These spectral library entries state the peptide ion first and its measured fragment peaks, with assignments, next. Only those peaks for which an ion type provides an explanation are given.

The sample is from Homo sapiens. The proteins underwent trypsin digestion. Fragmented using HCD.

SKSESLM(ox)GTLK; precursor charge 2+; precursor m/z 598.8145
129.1023 100 y1-H2O
130.0863 4 y1-NH3
147.1127 10 y1
198.1235 12 b2-H2O
199.1073 4 b2-NH3
216.1341 47 b2
260.1971 4 y2
285.1552 5 b3-H2O
303.1662 5 b3
414.1970 1 b4-H2O
418.2654 7 y4
432.2077 4 b4
501.3032 4 y5-CH4SO
519.2406 1 b5
523.2941 3 y10-CH4SO++
555.2971 12 y10++
565.3012 7 y5
566.8130 24 p-CH4SO++
589.8074 16 p-H2O++
632.3242 1 b6
678.3795 6 y6
701.4175 9 y7-CH4SO
715.3604 1 b7-CH4SO
765.4169 19 y7
830.4600 9 y8-CH4SO
876.4427 2 y8-H2O
894.4573 16 y8
917.4915 49 y9-CH4SO
963.4791 11 y9-H2O
981.4913 97 y9
1050.5084 3 b10
Probability correct: 99%

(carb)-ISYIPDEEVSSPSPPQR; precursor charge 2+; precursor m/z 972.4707
101.0721 3 imm(Q)
129.1033 5 a1
136.0767 31 imm(Y)
157.0983 7 b1
201.1234 9 int EV-CO
226.1184 8 b2-H2O
229.1181 10 int EV
244.1290 18 b2
251.1025 8 int SY
342.1295 3 int PDE
364.1871 4 int SYI
379.1970 7 a3
389.1818 61 b3-H2O
407.1925 49 b3
461.2373 3 int SYIP
471.1721 8 int PDEE
497.2828 13 y4
520.2766 14 b4
570.2412 9 int PDEEV
681.3660 15 y6
712.8359 22 y13++
768.3992 11 y7
855.4320 14 y8
954.5018 5 y9
1083.5453 4 y10
1212.5823 4 y11
1424.6653 100 y13
1537.7479 3 y14
Probability correct: 99%